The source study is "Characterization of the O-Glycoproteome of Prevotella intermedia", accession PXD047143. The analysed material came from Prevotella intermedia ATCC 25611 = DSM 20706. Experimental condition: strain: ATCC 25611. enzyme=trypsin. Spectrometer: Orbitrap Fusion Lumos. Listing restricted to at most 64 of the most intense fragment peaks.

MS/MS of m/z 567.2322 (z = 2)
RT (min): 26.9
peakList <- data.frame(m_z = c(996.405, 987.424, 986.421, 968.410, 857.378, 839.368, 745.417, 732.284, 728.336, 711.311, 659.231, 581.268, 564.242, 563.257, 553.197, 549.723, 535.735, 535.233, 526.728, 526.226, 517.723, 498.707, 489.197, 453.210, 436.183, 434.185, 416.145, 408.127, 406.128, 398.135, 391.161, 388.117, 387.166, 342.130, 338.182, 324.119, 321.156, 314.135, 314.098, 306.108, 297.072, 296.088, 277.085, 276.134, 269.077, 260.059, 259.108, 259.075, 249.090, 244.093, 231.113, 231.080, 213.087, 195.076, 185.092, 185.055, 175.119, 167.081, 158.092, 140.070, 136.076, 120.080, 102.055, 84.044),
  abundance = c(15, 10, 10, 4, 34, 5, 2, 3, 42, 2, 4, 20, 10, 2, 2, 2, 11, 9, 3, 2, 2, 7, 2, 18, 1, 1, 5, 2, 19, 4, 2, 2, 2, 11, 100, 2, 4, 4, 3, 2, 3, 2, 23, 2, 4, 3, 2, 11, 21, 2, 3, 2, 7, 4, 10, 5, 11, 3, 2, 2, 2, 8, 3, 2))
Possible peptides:
1. M[Oxidation]EEFQDYR (prob. 99%)
PTMs: oxidation on M1
Elemental formula: C48H68N12O18S
Explained intensity: 80%
Order not shown by the fragments: none
Peak assignments: y1+ 175.119, y2+ 338.182, y3+ 453.210, y4+ 581.268, y5+ 728.336, y6+ 857.378, y7+ 986.421, b2+ 277.085, b3+ 406.128, b4+ 553.197, y1-NH3+ 158.092, y2-NH3+ 321.156, y3-NH3+ 436.183, y4-H2O+ 563.257, y4-NH3+ 564.242, y5-NH3+ 711.311, y6-H2O+ 839.368, y7-H2O+ 968.410, b2-CH4SO+ 213.087, b2-H2O+ 259.075, b3-CH4SO+ 342.130, b3-H2O+ 388.117, b4-CH4SO+ 489.197, b6-CH4SO+ 732.284, a2+ 249.090, parent-CH4SO++ 535.233, internal QD 244.093, internal FQ 276.134, internal FQD 391.161, E-H2O immonium 84.044, E immonium 102.055, F immonium 120.080, Y immonium 136.076, parent-CH4SO++ isotope 535.735, y7+ isotope 987.424